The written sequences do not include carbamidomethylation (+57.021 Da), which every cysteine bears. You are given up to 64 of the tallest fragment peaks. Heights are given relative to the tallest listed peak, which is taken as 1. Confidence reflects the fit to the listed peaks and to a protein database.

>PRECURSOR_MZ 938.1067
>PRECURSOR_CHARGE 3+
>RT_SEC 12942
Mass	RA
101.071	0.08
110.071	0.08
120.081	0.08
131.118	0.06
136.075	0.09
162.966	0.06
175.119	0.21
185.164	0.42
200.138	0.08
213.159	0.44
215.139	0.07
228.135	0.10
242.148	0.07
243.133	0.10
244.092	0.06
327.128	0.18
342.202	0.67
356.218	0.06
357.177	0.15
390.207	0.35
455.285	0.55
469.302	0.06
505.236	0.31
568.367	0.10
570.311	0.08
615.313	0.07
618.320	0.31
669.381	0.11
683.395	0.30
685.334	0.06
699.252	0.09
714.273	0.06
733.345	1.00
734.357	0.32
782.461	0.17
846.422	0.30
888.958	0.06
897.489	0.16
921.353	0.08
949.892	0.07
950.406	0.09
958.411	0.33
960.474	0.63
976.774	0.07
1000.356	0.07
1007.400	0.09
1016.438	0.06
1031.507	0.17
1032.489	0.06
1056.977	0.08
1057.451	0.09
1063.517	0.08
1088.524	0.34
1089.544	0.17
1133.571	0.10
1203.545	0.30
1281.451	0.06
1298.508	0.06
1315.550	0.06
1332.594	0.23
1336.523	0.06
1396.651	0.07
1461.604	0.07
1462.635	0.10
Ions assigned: immonium Q 101.071, y1 175.119, a2 185.164, NI-CO internal 200.138, b2 213.159, IE-CO internal 215.139, NI internal 228.135, IE internal 243.133, DQ internal 244.092, DPN internal 327.128, b3 342.202, IEL internal 356.218, y3 390.207, b4 455.285, IELL internal 469.302, y4 505.236, b5 568.367, y5 618.320, b6 683.395, y6 733.345, b7 782.461, y7 846.422, b8 897.489, y17-NH3^2+ 949.892, y17^2+ 958.411, y8 960.474, y9 1031.507, y10 1088.524, y11 1203.545, y12 1332.594
Putative IDs:
1. VIELLDVDPNDQEEDGANIDLDSQR, probability 99%
Calculated monoisotopic mass: 2811.3046 Da | Mass error: -2.3 ppm | Intensity explained: 73% | From protein: 26S proteasome regulatory subunit 6A (PSMC3, P17980) | Location: 93-117 | Protein's organism: Homo sapiens | Residues whose order the peaks leave open: V1-I2, P9-E13, S23-Q24

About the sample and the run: The sample derives from Homo sapiens. Method development study of an online two-dimensional reverse phase/reverse phase LC-MS/MS platform with a non-contiguous fractionating and concatenating (NCFC) device, compared with conventional contiguous 2D-RP/RPLC. A 20 ug human peptide digest was separated into 10 online fractions, run in triplicate with concatenation and once without. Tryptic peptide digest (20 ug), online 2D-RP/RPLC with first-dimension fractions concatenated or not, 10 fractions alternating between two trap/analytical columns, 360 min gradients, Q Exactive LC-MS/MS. Sample details: fraction: 02. The data were collected using HCD fragmentation.